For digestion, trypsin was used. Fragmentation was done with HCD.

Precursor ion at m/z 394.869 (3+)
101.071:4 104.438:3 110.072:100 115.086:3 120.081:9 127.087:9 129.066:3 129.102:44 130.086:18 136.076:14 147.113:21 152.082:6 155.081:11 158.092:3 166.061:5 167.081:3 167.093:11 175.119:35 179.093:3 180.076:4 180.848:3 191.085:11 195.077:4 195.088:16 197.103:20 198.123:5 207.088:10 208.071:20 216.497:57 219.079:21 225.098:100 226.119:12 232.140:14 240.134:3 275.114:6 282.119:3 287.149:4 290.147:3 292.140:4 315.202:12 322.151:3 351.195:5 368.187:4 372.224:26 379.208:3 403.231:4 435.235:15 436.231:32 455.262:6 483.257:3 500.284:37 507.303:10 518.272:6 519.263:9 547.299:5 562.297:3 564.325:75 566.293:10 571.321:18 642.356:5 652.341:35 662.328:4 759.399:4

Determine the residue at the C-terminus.
Lysine (K)

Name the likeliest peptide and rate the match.
1. HSPLTQM[+15.9949]GPAK, 0.99

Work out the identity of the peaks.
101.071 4 imm Q
104.438 3 unassigned
110.072 100 imm H
115.086 3 unassigned
120.081 9 unassigned
127.087 9 unassigned
129.066 3 unassigned
129.102 44 y1-18
130.086 18 y1-17
136.076 14 unassigned
147.113 21 y1
152.082 6 unassigned
155.081 11 unassigned
158.092 3 unassigned
166.061 5 unassigned
167.081 3 unassigned
167.093 11 unassigned
175.119 35 unassigned
179.093 3 unassigned
180.076 4 unassigned
180.848 3 unassigned
191.085 11 unassigned
195.077 4 unassigned
195.088 16 unassigned
197.103 20 a2
198.123 5 unassigned
207.088 10 b2-18
208.071 20 unassigned
216.497 57 unassigned
219.079 21 unassigned
225.098 100 b2
226.119 12 internal-GPA
232.140 14 unassigned
240.134 3 unassigned
275.114 6 unassigned
282.119 3 unassigned
287.149 4 unassigned
290.147 3 unassigned
292.140 4 unassigned
315.202 12 y3
322.151 3 b3
351.195 5 unassigned
368.187 4 unassigned
372.224 26 y4
379.208 3 unassigned
403.231 4 unassigned
435.235 15 b4
436.231 32 unassigned
455.262 6 y5-64
483.257 3 unassigned
500.284 37 unassigned
507.303 10 unassigned
518.272 6 b5-18
519.263 9 y5
547.299 5 unassigned
562.297 3 unassigned
564.325 75 unassigned
566.293 10 unassigned
571.321 18 unassigned
642.356 5 unassigned
652.341 35 unassigned
662.328 4 unassigned
759.399 4 unassigned
Probable co-eluting peptide: M[+15.9949]AAPIDR [z=2] - y1 175.119, b2 219.079, y2 290.147, y3 403.231, y4 500.284, y5 571.321, y6 642.356